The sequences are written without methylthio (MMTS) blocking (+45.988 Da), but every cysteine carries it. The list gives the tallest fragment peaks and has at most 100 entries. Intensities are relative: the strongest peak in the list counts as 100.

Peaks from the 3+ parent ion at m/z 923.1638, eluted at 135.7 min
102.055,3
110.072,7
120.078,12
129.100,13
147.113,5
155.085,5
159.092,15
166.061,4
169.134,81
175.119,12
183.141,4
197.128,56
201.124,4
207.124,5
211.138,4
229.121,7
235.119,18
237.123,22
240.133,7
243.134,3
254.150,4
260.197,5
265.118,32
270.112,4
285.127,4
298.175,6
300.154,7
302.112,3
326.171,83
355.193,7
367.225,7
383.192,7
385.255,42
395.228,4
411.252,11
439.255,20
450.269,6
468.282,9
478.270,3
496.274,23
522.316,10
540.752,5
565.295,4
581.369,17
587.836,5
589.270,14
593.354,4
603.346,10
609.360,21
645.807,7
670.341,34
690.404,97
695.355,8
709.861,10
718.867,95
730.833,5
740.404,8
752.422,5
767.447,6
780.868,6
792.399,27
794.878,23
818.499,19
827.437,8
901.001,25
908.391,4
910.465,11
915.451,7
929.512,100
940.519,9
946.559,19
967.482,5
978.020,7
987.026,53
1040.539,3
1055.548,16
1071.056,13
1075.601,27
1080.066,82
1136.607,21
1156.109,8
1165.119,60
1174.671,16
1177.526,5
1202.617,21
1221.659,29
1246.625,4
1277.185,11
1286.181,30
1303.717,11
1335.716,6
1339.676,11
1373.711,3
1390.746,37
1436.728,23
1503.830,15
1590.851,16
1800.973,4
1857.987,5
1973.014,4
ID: PVELGLWDGPLSLSEVEQKPAHPLR, 99%
PTMs: none
Chemical formula: C126H199N33O37
Precursor error: -0.3 ppm
Explained intensity: 68%
Cleavages seen: 22 of 24
From protein: Phosphatidylethanolamine-binding protein 1 (PEBP1, A0A8V0ZTA5)
Position in protein: 2-26
Protein's organism: Gallus gallus
Observed mass: 2766.470 Da
Residues the ladder does not order: P10-L11, P23-L24
Ions assigned:
175.119	y1 +R
385.255	y3 +PL
522.316	y4 +H
593.354	y5 +A
690.404	y6 +P
818.499	y7 +K
946.559	y8 +Q
1075.601	y9 +E
1174.671	y10 +V
587.836	y10 2+
1303.717	y11 +E
1390.746	y12 +S
1503.830	y13 +L
752.422	y13 2+
1590.851	y14 +S
901.001	y16 2+ +PL
929.512	y17 2+ +G
987.026	y18 2+ +D
1080.066	y19 2+ +W
1136.607	y20 2+ +L
1165.119	y21 2+ +G
1221.659	y22 2+ +L
1286.181	y23 2+ +E
1335.716	y24 2+ +V
197.128	b2 +PV
326.171	b3 +E
439.255	b4 +L
496.274	b5 +G
609.360	b6 +L
910.465	b8 +WD
967.482	b9 +G
1373.711	y12-NH3
978.020	y18-H2O 2+
1071.056	y19-H2O 2+
1156.109	y21-H2O 2+
1277.185	y23-H2O 2+
478.270	b5-H2O
169.134	a2
298.175	a3
468.282	a5
581.369	a6
201.124	int(LS)
207.124	int(HP-CO)
235.119	int(HP)
243.134	int(EL)
300.154	int(ELG)
302.112	int(WD)
383.192	int(DGPL)
102.055	imm(E)
110.072	imm(H)
159.092	imm(W)

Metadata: The material is from Gallus gallus. The sample: strain: specific-pathogen-free White Leghorn; material: spleen; time: 4 days post-infection. Proteolytic enzyme: trypsin. MS instrument: Q Exactive.